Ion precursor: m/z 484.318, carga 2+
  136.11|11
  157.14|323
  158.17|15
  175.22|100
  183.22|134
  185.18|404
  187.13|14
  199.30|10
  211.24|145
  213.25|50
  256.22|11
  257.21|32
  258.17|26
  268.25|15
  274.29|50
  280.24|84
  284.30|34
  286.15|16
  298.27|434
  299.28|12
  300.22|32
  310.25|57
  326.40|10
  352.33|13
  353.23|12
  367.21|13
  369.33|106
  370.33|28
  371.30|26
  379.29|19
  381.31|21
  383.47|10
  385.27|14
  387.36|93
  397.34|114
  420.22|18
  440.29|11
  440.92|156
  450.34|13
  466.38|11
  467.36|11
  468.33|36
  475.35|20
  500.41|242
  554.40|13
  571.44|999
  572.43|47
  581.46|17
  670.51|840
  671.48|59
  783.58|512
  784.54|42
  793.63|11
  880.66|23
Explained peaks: y1 +R 175.22 | y2 +V 274.29 | y3 +L 387.36 | y4 +L 500.41 | y5 +A 571.44 | y6 +V 670.51 | y7 +L 783.58 | y8 +P 880.66 | y8++ 440.92 | b2 +SP 185.18 | b3 +L 298.27 | b4 +V 397.34 | b5 +A 468.33 | b6 +L 581.46 | b8 +LV 793.63 | y2-NH3 257.21 | b3-H2O 280.24 | a2 157.14 | y3-H2O or a4 369.33 | y5 iso1 572.43 | y6 iso1 671.48 | y7 iso1 784.54
Top candidate: SPLVALLVR (near certain, 99%)
Mods: none
Molecular formula: C45H82N12O11
Calculated mass: 966.6226 Da
Explained intensity: 85%
Bonds covered: 8 of 8
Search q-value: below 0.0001
Neutral mass: 966.621 Da
Order not shown by the fragments: none

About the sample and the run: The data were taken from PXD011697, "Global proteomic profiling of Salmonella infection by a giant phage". Sample conditions: organism: Salmonella enterica serovar Typhimurium; material: cells; medium: M9CA medium with glucose. Cleavage enzyme: trypsin. The mass spectrometer was Orbitrap Fusion Lumos. Fragment m/z values are accurate only to about 0.5.